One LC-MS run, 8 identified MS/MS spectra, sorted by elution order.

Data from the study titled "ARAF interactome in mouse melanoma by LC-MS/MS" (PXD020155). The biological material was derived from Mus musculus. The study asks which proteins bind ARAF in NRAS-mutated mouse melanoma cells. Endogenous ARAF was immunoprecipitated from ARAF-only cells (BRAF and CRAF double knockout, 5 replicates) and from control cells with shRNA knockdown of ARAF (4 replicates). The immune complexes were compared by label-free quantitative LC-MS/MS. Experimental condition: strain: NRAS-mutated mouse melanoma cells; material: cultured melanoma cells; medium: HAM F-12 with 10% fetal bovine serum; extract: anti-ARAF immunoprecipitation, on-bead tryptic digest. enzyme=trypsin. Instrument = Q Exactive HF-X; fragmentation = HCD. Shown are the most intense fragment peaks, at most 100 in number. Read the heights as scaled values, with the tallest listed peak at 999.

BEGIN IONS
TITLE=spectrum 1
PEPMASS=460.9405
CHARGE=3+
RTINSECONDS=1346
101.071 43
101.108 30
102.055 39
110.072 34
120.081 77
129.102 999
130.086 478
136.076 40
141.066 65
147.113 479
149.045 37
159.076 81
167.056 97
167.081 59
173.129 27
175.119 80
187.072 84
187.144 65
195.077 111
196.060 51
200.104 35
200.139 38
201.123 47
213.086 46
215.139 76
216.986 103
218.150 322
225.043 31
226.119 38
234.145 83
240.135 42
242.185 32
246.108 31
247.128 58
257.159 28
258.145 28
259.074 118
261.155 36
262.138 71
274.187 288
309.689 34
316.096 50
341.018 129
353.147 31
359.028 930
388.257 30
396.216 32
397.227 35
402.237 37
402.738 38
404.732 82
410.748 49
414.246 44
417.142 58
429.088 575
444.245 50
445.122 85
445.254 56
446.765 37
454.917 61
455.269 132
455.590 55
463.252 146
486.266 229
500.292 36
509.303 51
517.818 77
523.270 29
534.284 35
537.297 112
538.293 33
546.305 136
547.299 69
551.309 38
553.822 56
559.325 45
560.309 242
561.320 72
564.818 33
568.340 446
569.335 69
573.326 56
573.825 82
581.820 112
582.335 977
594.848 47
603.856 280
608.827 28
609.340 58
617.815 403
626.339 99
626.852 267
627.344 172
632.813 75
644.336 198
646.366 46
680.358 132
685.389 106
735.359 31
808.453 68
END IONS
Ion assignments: 147.113 is y1 +K, 218.150 is y2 +A, 561.320 is y5 +LTE, 258.145 is b3 +GSI, 414.246 is b4 +R, 551.309 is b5 +H, 410.748 is b7^2 +LR, 517.818 is b9^2 +LT, 582.335 is b10^2 +E, 129.102 is y1-18, 130.086 is y1-17, 200.139 is y2-18, 201.123 is y2-17, 553.822 is y9-17^2, 240.135 is b3-18, 402.237 is b7-17^2, 509.303 is b9-17^2, 573.326 is b10-18^2, 573.825 is b10-17^2, 609.340 is b11-17^2, 455.269 is precursor-17^3, 101.108 is imm. K, 102.055 is imm. E, 110.072 is imm. H, 402.738 is b7-17^2 iso1
ID: GSIRHLRLTEAK (prob. 99%)
Calculated monoisotopic mass: 1379.7997 Da | Share of listed intensity explained: 35%

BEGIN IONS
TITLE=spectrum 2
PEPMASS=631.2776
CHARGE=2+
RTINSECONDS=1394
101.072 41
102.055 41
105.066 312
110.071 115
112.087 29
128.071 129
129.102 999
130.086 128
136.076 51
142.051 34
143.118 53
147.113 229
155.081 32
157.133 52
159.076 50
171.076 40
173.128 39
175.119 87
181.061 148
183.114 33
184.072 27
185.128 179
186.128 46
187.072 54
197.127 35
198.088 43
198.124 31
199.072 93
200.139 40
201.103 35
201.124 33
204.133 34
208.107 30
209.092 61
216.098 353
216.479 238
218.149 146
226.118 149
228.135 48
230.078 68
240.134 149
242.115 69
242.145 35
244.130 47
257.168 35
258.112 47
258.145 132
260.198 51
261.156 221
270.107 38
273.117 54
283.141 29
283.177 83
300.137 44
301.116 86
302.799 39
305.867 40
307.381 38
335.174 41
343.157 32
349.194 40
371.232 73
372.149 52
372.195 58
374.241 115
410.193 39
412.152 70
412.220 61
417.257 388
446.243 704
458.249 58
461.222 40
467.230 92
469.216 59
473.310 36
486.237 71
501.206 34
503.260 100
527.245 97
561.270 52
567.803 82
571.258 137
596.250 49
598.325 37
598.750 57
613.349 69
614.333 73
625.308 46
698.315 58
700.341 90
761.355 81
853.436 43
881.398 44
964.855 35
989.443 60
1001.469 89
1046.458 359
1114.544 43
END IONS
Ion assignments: 147.113 is y1 +K, 218.149 is y2 +A, 349.194 is y3 +M, 446.243 is y4 +P, 561.270 is y5 +D, 761.355 is y7 +EA, 989.443 is y10 +GGN, 1046.458 is y11 +G, 216.098 is b2 +SQ, 273.117 is b3 +G, 501.206 is b6 +GGN, 129.102 is y1-18, 130.086 is y1-17, 200.139 is y2-18, 201.124 is y2-17, 198.088 is b2-18, 199.072 is b2-17, 300.137 is internal-PMA, 301.116 is internal-GNE, 372.149 is internal-GNEA, 101.072 is imm. Q, 102.055 is imm. E
ID: SQGGGNEADPMAK (prob. 99%)
Calculated monoisotopic mass: 1260.5405 Da | Share of listed intensity explained: 40%

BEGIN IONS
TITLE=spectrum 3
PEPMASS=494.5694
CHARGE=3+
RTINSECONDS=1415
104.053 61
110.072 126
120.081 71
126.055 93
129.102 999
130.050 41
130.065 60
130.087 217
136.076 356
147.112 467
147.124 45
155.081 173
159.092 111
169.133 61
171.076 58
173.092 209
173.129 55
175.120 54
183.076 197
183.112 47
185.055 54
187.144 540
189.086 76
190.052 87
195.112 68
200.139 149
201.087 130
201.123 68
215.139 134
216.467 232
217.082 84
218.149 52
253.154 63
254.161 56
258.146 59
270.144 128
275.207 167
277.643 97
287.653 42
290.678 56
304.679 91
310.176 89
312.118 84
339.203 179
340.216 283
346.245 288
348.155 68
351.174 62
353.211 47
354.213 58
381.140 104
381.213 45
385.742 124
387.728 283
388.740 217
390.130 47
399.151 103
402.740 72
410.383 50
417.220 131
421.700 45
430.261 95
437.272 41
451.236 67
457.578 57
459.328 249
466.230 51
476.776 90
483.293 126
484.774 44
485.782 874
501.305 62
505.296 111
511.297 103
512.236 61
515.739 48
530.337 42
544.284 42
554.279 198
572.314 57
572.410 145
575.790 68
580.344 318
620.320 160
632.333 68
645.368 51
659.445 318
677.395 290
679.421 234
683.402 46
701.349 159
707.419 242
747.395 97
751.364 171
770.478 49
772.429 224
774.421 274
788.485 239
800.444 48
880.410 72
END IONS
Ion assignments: 147.112 is y1 +K, 505.296 is y4 +TKE, 253.154 is y4^2, 620.320 is y5 +D, 751.364 is y6 +M, 880.410 is y7 +E, 200.139 is b2 +AK, 129.102 is y1-18, 130.087 is y1-17, 258.146 is y2-18, 183.112 is b2-17, 104.053 is imm. M, 159.092 is imm. W
ID: AKESWEMDTKEK (prob. 90%)
Calculated monoisotopic mass: 1480.6868 Da | Share of listed intensity explained: 19%

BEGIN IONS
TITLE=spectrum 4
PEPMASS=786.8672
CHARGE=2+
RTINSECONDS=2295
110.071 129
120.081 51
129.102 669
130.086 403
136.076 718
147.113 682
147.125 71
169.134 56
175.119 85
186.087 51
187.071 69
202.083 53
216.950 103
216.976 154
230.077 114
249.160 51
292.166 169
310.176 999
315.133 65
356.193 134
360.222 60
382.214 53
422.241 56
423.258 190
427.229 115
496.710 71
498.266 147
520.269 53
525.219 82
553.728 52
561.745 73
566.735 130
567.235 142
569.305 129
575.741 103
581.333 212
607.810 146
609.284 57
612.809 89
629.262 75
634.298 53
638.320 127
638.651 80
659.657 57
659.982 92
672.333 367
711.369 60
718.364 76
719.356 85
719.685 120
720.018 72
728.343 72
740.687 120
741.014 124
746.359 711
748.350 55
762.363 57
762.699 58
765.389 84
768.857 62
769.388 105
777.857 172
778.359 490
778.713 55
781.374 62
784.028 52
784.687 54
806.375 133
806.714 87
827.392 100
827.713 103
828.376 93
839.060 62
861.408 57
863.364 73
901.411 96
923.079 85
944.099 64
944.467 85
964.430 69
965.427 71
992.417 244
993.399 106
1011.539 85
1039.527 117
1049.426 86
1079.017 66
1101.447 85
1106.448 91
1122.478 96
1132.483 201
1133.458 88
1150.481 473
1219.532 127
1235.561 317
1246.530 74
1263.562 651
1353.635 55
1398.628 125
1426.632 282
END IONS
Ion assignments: 147.113 is y1 +K, 310.176 is y2 +Y, 423.258 is y3 +L, 581.333 is y5 +GT, 944.467 is y8 +SFE, 607.810 is y10^2 +NR, 672.333 is y11^2 +E, 230.077 is b2 +ND, 629.262 is b5 +ENR, 863.364 is b7 +SF, 992.417 is b8 +E, 496.710 is b8^2, 1049.426 is b9 +G, 525.219 is b9^2, 1150.481 is b10 +T, 575.741 is b10^2, 1263.562 is b11 +L, 1426.632 is b12 +Y, 129.102 is y1-18, 130.086 is y1-17, 292.166 is y2-18, 1132.483 is b10-18, 1133.458 is b10-17, 566.735 is b10-18^2, 567.235 is b10-17^2, 1246.530 is b11-17, 202.083 is a2, 1122.478 is a10, 1235.561 is a11, 1398.628 is a12, 777.857 is precursor-18^2, 778.359 is precursor-17^2, 187.071 is internal-EG, 120.081 is imm. F, 136.076 is imm. Y
ID: NDENRSFEGTLYK (prob. 99%)
Calculated monoisotopic mass: 1571.7216 Da | Share of listed intensity explained: 60%

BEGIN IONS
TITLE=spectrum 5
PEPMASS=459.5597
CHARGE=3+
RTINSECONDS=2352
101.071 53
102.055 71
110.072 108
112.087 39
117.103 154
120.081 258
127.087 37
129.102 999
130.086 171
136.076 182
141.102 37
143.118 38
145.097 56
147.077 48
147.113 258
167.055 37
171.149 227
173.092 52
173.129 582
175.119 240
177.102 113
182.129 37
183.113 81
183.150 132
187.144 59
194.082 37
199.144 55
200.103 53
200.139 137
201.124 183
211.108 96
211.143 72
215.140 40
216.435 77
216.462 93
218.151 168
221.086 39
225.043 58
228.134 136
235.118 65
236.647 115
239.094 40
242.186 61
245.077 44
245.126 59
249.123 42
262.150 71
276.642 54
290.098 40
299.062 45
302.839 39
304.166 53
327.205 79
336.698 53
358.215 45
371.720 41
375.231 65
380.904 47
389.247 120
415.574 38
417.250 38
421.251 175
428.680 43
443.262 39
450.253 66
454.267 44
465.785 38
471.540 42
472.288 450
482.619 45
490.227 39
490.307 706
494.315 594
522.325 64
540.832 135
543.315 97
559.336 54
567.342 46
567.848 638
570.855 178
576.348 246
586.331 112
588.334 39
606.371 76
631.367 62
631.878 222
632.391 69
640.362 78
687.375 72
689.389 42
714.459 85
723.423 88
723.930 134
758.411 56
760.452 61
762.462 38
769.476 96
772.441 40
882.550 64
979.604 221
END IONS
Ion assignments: 175.119 is y1 +R, 262.150 is y2 +S, 375.231 is y3 +I, 472.288 is y4 +P, 236.647 is y4^2, 586.331 is y5 +N, 687.375 is y6 +T, 758.411 is y7 +A, 201.124 is b2 +SL, 245.126 is y2-17, 358.215 is y3-17, 228.134 is y4-17^2, 183.113 is b2-18, 173.129 is a2, 102.055 is imm. E, 112.087 is imm. R-17
ID: SLSSDEATNPISR (prob. 99%)
Calculated monoisotopic mass: 1375.6579 Da | Share of listed intensity explained: 20%

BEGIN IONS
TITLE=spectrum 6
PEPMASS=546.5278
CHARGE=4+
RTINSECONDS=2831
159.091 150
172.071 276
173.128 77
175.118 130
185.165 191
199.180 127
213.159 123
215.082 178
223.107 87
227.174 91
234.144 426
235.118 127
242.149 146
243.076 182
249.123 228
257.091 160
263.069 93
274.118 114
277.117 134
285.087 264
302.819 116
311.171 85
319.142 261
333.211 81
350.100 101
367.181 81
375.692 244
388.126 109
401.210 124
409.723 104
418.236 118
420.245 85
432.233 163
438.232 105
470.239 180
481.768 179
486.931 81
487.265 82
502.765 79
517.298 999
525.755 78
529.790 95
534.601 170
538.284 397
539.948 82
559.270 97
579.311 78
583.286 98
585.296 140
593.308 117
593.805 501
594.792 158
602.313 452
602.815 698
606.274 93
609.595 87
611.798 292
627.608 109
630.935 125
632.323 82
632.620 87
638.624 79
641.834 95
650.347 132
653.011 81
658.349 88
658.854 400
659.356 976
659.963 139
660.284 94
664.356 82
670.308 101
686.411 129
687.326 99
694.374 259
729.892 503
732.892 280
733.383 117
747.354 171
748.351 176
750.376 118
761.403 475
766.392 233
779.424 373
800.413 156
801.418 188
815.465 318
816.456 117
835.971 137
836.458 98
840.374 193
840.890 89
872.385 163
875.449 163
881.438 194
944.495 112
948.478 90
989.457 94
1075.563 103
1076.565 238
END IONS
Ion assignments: 175.118 is y1 +R, 502.765 is y9^2, 1075.563 is y10 +A, 538.284 is y10^2, 602.313 is y11^2 +Q, 658.854 is y12^2 +I, 694.374 is y13^2 +A, 729.892 is y14^2 +A, 486.931 is y14^3, 779.424 is y15^2 +V, 835.971 is y16^2 +I, 593.308 is b16^3, 593.805 is y11-17^2, 650.347 is y12-17^2, 223.107 is a2, 242.149 is internal-VAA, 350.100 is internal-SDM[+15.9949], 487.265 is y14^3 iso1
ID: YSDM[+15.9949]IVAAIQAEKNRAGSSR (prob. 99%)
Calculated monoisotopic mass: 2182.0801 Da | Share of listed intensity explained: 22%
Probably mixed in: NGFIQSLKDDPSVSK, 3+, precursor 545.62. Ions: 172.071 is b2, 234.144 is y2, 319.142 is b3, 333.211 is y3, 420.245 is y4, 517.298 is y5, 632.323 is y6, 747.354 is y7, 875.449 is y8

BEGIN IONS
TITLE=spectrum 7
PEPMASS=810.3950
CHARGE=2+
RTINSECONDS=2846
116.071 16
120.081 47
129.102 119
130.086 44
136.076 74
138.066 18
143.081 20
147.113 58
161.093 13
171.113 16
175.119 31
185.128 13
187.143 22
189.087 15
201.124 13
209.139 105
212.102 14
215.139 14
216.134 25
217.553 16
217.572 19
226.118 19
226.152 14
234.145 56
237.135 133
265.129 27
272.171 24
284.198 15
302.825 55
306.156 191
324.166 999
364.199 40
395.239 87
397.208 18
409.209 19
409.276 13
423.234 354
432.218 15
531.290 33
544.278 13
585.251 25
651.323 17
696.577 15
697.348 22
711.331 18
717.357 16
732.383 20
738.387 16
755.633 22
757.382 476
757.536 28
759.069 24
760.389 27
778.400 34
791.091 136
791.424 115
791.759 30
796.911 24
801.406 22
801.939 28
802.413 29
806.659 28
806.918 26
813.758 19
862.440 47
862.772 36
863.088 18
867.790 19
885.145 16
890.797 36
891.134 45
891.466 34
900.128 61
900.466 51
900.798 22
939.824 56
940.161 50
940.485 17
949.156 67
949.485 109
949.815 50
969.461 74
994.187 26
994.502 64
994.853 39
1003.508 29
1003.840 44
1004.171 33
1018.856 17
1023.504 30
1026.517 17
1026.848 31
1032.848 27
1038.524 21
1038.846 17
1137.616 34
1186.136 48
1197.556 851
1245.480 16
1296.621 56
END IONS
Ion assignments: 175.119 is y1 +R, 432.218 is y3 +QE, 531.290 is y4 +V, 757.382 is y6 +PE, 969.461 is y8 +PD, 1197.556 is y10 +PM, 1296.621 is y11 +V, 324.166 is b3 +SVH, 423.234 is b4 +V, 651.323 is b6 +PM, 306.156 is b3-18, 395.239 is a4, 209.139 is internal-VH-28, 237.135 is internal-VH
ID: SVHVPMPDPEVQER (prob. 99%)
Calculated monoisotopic mass: 1618.7773 Da | Share of listed intensity explained: 55%

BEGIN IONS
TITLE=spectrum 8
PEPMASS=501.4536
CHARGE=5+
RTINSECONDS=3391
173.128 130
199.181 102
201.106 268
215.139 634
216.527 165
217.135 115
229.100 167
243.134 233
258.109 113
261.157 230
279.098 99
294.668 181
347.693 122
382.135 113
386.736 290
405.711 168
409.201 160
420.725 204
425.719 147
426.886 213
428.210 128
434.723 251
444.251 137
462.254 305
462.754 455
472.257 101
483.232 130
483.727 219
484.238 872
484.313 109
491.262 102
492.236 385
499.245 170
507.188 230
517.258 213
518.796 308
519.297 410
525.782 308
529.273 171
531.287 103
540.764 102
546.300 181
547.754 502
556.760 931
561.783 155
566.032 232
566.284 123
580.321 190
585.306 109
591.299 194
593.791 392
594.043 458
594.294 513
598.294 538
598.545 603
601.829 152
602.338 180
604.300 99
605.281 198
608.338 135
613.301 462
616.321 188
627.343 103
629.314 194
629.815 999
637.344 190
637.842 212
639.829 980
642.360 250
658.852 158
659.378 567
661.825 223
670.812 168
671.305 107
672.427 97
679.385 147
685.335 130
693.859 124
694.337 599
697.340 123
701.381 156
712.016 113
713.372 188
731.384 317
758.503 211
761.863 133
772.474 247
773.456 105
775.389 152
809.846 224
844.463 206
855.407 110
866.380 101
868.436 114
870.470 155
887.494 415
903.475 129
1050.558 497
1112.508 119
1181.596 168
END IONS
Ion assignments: 261.157 is y2 +NK, 546.300 is y4 +RE, 659.378 is y5 +I, 772.474 is y6 +I, 386.736 is y6^2, 887.494 is y7 +D, 444.251 is y7^2, 1050.558 is y8 +Y, 525.782 is y8^2, 1181.596 is y9 +M, 591.299 is y9^2, 639.829 is y10^2 +P, 426.886 is y10^3, 697.340 is y11^2 +D, 761.863 is y12^2 +E, 243.134 is b2 +LE, 844.463 is b7, 491.262 is b8^2 +H, 613.301 is b10^2 +ED, 409.201 is b10^3, 661.825 is b11^2 +P, 866.380 is b14^2 +MYD, 529.273 is y4-17, 642.360 is y5-17, 870.470 is y7-17, 604.300 is b10-18^2, 215.139 is a2, 382.135 is internal-HED, 507.188 is internal-DPMY
ID: LEQFRVAHEDPMYDIIRENK (prob. 99%)
Calculated monoisotopic mass: 2502.2325 Da | Share of listed intensity explained: 31%